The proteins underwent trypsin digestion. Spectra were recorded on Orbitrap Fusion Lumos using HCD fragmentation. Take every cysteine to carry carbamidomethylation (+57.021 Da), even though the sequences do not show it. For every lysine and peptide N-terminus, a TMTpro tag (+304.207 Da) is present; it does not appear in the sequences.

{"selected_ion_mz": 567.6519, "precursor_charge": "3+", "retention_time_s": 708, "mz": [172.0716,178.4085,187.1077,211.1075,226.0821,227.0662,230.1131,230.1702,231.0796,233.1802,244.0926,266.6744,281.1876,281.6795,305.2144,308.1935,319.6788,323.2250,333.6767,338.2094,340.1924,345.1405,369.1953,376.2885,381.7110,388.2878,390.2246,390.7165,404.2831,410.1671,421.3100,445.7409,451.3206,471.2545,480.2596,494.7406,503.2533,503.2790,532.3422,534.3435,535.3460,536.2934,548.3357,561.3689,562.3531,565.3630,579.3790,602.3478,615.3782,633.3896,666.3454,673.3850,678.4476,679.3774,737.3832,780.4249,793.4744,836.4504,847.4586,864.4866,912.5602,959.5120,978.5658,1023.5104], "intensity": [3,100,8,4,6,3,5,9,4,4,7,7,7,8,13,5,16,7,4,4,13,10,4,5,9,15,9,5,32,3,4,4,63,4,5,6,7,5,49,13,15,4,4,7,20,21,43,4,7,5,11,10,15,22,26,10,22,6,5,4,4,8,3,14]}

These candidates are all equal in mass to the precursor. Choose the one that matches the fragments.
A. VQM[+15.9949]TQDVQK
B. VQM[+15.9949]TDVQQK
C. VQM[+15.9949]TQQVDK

VQM[+15.9949]TQDVQK, choice A. Number of matched b and y ions: 9 for A, 6 for B and 6 for C.

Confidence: 90%
Labelled peaks: 281.6795 = y2-NH3++ | 305.2144 = tag ion | 345.1405 = TQD internal | 376.2885 = a1+ | 404.2831 = b1+ | 451.3206 = y1+ | 503.2790 = y6-NH3++ | 532.3422 = b2+ | 561.3689 = y2-H2O+ | 562.3531 = y2-NH3+ | 579.3790 = y2+ | 615.3782 = b3-CH4SO+ | 678.4476 = y3+ | 679.3774 = b3+ | 780.4249 = b4+ | 793.4744 = y4+ | 959.5120 = b6-CH4SO+ | 1023.5104 = b6+